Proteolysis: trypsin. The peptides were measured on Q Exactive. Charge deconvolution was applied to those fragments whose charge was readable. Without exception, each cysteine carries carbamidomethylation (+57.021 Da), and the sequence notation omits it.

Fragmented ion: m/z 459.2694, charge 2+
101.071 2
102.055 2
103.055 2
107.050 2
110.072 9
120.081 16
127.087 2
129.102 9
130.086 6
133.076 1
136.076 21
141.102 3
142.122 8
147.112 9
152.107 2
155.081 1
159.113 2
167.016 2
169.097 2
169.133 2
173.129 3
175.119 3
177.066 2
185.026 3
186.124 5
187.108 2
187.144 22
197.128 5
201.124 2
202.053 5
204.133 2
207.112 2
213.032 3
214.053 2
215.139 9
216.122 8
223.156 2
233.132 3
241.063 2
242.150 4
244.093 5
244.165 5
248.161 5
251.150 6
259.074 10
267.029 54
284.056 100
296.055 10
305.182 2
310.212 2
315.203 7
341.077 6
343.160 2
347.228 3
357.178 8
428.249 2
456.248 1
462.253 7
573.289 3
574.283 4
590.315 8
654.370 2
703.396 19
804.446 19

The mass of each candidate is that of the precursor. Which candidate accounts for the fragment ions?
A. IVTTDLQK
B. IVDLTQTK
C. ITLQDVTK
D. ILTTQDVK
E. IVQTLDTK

Answer: C

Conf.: 0.99
Annotation: 101.071 is Q immonium, 129.102 is y1-H2O, 130.086 is y1-NH3, 147.112 is y1, 187.144 is a2, 197.128 is b2-H2O, 215.139 is b2, 248.161 is y2, 310.212 is b3-H2O, 343.160 is internal-QDV, 347.228 is y3, 357.178 is internal-LQD, 462.253 is y4, 573.289 is y5-NH3, 590.315 is y5, 703.396 is y6, 804.446 is y7